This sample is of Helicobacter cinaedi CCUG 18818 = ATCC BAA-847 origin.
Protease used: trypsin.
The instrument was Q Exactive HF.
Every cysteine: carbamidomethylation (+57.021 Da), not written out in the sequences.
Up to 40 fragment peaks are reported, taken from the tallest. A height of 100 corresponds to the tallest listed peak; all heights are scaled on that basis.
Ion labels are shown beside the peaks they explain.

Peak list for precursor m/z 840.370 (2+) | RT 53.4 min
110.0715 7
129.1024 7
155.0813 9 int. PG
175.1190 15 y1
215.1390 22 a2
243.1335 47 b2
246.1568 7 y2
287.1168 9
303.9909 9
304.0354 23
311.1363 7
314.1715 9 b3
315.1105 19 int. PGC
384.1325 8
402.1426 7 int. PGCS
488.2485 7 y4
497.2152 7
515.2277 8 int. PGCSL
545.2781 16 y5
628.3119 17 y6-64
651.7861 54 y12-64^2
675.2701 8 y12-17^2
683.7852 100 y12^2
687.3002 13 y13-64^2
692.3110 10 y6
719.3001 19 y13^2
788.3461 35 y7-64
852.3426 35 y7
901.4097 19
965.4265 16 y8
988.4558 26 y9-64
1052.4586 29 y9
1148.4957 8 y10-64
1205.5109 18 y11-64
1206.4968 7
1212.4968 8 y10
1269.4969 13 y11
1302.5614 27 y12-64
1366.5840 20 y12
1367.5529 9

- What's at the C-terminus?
  Arginine [R].

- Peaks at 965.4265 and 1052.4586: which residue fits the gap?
  Delta = 87.0321; match: serine (S) (residue mass 87.0320).

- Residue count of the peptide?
  15 amino acid residues.

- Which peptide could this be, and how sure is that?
  LEAPGCSLCM(ox)GNQAR - very strong

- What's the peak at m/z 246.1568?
  m/z 246.1568 represents y2, namely the last 2 residues (AR), charge 1+.

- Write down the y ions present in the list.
  y1, y2, y4, y5, y6, y7, y8, y9, y10, y11, y12 and y13.

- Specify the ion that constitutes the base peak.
  That peak, m/z 683.7852, is y12^2: the last 12 residues (PGCSLCMGNQAR), charge 2+.

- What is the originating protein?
  Aconitate hydratase B (acnB, A0AAI8QH17), residues 768 to 782.